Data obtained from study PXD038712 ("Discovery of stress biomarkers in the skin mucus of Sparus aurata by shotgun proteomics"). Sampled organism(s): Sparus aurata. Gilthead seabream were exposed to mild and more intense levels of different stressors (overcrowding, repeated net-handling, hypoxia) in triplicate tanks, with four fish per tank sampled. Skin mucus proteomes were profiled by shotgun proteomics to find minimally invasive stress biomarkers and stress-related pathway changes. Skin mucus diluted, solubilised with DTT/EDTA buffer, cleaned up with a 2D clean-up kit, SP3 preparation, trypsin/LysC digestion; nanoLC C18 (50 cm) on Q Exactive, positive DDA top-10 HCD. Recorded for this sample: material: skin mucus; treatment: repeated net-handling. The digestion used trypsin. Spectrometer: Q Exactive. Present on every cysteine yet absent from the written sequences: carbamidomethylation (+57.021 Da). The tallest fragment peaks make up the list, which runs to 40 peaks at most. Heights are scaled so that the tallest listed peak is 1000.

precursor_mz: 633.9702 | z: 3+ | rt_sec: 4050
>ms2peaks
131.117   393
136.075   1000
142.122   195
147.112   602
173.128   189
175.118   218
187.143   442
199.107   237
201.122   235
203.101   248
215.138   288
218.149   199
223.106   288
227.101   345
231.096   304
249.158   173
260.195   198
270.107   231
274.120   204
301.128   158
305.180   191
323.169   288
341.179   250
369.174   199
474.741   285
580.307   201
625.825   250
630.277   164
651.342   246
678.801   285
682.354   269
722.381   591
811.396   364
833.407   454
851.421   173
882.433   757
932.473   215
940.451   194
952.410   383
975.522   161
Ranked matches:
  YLYHSSSNPEAAFQSAK (confidence 0.99)
PTMs: none | Molecular formula: C85H122N22O28 | Error: +4.7 ppm | Explained intensity: 41% | Backbone bonds with an ion: 8 of 16 | Protein's organism: Sparus aurata | Neutral mass: 1898.889 Da | Residues whose order the peaks leave open: Y1-N8, F13-Q14
Ions assigned: imm(Y) (136.075), y1 (147.112), y2-17 (201.122), y2 (218.149), a2 (249.158), y3 (305.180), int PEAA (369.174), y9^2 (474.741), y5 (580.307), y6 (651.342), y7 (722.381), y8-18 (833.407), y8 (851.421), b8 (952.410)